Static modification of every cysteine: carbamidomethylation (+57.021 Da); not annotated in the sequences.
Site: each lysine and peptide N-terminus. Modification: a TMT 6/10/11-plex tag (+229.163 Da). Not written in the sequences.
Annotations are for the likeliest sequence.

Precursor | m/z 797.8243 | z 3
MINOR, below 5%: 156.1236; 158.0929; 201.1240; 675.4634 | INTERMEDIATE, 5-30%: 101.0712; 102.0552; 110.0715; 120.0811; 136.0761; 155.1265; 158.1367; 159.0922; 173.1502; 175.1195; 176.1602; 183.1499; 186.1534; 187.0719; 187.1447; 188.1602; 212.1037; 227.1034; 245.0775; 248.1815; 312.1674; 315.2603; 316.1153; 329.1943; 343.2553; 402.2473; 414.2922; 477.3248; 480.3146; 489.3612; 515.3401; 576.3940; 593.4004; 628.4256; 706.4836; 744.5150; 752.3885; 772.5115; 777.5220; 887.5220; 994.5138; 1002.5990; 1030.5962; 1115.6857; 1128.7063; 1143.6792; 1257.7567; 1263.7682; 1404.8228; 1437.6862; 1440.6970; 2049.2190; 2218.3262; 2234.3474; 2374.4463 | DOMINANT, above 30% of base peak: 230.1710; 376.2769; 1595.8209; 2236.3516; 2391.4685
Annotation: 230.1710 tag ion | 2391.4685 parent | 120.0811 imm. F | 175.1195 y1 | 1128.7063 b6 | 1263.7682 y9 | 1257.7567 b7 | 343.2553 b1 | 102.0552 imm. E | 315.2603 a1 | 1404.8228 b8 | 2049.2190 y14 | 515.3401 a3 | 414.2922 b2 | 158.0929 y1-NH3
Proposed sequence: IAEKIDEFLATGKLR 0.90
Modified residues: only the fixed ones
Bond coverage: 6 of 14
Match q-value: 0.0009
Protein match: DNA polymerase beta (POLB, P06746)
Protein's organism: Homo sapiens
Precursor neutral mass: 2390.451 Da

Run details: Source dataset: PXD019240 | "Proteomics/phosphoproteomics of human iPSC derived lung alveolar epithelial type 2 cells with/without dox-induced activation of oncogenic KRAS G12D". Species: Homo sapiens. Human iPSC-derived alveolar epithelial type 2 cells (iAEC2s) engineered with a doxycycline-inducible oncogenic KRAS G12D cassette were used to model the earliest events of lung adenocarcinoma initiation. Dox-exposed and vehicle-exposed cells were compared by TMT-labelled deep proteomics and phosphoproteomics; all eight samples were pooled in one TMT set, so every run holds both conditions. Conditions of this sample: strain: iPSC line with NKX2-1 GFP and SFTPC tdTomato reporters; material: iPSC-derived alveolar epithelial type 2 cells; genotype: doxycycline-inducible KRAS G12D in AAVS1; extract: whole proteome; tmt mix: doxycycline vs vehicle. The proteins had been digested by trypsin. Source instrument: Q Exactive HF-X. Multiply charged fragments may be listed at their singly charged m/z, since the data were charge-deconvoluted.